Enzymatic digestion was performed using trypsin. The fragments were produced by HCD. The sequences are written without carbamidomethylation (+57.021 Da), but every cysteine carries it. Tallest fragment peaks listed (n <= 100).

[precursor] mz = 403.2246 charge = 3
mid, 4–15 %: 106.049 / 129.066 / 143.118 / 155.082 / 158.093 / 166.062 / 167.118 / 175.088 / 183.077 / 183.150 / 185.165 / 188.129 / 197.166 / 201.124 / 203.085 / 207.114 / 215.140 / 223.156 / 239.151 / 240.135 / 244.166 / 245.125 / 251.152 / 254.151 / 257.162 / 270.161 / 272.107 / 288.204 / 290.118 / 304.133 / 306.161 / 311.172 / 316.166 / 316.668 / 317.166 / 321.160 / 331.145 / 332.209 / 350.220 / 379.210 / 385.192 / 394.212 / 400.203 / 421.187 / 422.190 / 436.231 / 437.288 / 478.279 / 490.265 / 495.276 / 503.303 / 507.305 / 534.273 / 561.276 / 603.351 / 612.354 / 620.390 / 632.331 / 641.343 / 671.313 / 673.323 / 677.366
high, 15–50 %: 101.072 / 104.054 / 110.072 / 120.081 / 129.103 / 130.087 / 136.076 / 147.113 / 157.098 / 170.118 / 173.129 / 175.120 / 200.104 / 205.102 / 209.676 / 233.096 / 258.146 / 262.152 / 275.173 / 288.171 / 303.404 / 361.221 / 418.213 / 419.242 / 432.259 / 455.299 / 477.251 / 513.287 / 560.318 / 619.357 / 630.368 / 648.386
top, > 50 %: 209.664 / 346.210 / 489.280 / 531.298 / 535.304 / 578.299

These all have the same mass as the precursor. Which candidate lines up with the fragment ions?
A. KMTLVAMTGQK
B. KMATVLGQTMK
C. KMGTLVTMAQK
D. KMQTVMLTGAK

C (KMGTLVTMAQK). Matches among the b and y ions: 2 for A, 3 for B, 10 for C and 3 for D.

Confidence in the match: 99%
Explained peaks: imm. Q at 101.072; imm. M at 104.054; y1-H2O at 129.103; y1-NH3 at 130.087; y1 at 147.113; y2-H2O at 257.162; y2-NH3 at 258.146; internal MGT-H2O at 272.107; y2 at 275.173; internal MGT at 290.118; internal TMA at 304.133; b3 at 317.166; internal MAQ at 331.145; y3 at 346.210; b4-H2O at 400.203; b4 at 418.213; y4 at 477.251; a5 at 503.303; b5-H2O at 513.287; b5 at 531.298; y5-NH3 at 561.276; y5 at 578.299; b6-H2O at 612.354; b6 at 630.368; y6 at 677.366